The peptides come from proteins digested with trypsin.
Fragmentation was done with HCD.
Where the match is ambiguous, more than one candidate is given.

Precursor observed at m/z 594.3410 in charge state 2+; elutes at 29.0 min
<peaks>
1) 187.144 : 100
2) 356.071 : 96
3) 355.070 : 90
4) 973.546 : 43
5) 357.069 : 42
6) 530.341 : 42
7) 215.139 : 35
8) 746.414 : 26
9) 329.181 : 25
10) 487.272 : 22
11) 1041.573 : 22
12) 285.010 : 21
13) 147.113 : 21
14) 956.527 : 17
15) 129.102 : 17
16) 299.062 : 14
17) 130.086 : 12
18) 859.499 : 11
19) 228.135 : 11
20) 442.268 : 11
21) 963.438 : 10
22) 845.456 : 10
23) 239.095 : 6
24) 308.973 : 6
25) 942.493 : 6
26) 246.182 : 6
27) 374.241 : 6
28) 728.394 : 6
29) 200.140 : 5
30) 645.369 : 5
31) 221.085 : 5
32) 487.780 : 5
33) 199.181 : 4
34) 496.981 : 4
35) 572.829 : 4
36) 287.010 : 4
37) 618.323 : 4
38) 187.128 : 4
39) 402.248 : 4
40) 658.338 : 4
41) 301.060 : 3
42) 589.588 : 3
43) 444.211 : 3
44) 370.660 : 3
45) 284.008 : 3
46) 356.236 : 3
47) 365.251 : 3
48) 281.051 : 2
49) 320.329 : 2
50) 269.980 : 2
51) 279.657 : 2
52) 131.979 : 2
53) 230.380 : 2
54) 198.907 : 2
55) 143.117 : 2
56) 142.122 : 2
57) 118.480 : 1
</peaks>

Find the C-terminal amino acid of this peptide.
K = lysine.

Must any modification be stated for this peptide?
The answer is no.

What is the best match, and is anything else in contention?
TINLTDRQVK
Reliability: very strong, 99%

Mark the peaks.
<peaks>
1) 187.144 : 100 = a2
2) 356.071 : 96 = ?
3) 355.070 : 90 = ?
4) 973.546 : 43 = y8
5) 357.069 : 42 = ?
6) 530.341 : 42 = y4
7) 215.139 : 35 = b2
8) 746.414 : 26 = y6
9) 329.181 : 25 = b3
10) 487.272 : 22 = y8^2
11) 1041.573 : 22 = b9
12) 285.010 : 21 = ?
13) 147.113 : 21 = y1
14) 956.527 : 17 = y8-17
15) 129.102 : 17 = y1-18
16) 299.062 : 14 = ?
17) 130.086 : 12 = y1-17
18) 859.499 : 11 = y7
19) 228.135 : 11 = int IN
20) 442.268 : 11 = b4
21) 963.438 : 10 = ?
22) 845.456 : 10 = ?
23) 239.095 : 6 = ?
24) 308.973 : 6 = ?
25) 942.493 : 6 = b8
26) 246.182 : 6 = y2
27) 374.241 : 6 = y3
28) 728.394 : 6 = y6-18
29) 200.140 : 5 = int IN-28
30) 645.369 : 5 = y5
31) 221.085 : 5 = ?
32) 487.780 : 5 = ?
33) 199.181 : 4 = ?
34) 496.981 : 4 = ?
35) 572.829 : 4 = ?
36) 287.010 : 4 = ?
37) 618.323 : 4 = ?
38) 187.128 : 4 = ?
39) 402.248 : 4 = ?
40) 658.338 : 4 = b6
41) 301.060 : 3 = ?
42) 589.588 : 3 = ?
43) 444.211 : 3 = int NLTD
44) 370.660 : 3 = ?
45) 284.008 : 3 = ?
46) 356.236 : 3 = ?
47) 365.251 : 3 = ?
48) 281.051 : 2 = ?
49) 320.329 : 2 = ?
50) 269.980 : 2 = ?
51) 279.657 : 2 = ?
52) 131.979 : 2 = ?
53) 230.380 : 2 = ?
54) 198.907 : 2 = ?
55) 143.117 : 2 = ?
56) 142.122 : 2 = ?
57) 118.480 : 1 = ?
</peaks>

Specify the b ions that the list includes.
b2, b3, b4, b6, b8 and b9.

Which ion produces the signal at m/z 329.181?
The signal at m/z 329.181 corresponds to b3, namely the first 3 residues (TIN), charge 1+.

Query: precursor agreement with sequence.
theoretical_mz=594.3408; error=+0.4 ppm.